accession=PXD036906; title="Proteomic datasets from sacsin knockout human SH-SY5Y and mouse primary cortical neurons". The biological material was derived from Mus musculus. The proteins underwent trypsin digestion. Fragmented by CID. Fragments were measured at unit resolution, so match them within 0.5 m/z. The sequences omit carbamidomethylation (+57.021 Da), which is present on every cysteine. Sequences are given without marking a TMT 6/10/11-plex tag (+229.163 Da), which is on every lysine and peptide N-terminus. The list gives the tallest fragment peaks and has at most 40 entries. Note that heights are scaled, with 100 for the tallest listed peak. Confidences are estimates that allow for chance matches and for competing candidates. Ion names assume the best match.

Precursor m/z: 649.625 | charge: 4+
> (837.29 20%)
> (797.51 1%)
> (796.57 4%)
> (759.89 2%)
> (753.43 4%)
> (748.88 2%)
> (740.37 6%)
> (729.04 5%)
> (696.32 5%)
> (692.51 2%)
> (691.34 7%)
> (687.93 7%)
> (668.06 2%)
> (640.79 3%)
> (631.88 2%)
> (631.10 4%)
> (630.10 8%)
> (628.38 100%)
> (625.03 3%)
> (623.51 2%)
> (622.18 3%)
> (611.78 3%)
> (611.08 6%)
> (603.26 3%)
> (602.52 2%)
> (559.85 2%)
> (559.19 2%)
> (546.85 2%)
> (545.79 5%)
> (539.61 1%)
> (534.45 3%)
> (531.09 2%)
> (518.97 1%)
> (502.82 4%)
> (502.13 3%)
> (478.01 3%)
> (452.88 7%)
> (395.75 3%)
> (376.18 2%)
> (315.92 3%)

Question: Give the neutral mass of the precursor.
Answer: First m/z − 1.00728, then × 4: 2594.471 Da.

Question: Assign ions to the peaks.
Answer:
796.57: y11^2
753.43: b12^2
837.29: b14-18^2

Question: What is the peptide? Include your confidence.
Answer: TGLTECILSGIMSVNGKK 99%

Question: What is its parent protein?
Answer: Rab GDP dissociation inhibitor alpha (Gdi1, P50396), residues 12 to 29; it is shared, with other genes numbering 1.

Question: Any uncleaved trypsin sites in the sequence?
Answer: Yes; the enzyme missed 1, after K17.

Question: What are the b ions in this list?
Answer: b12.

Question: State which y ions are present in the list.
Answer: y11.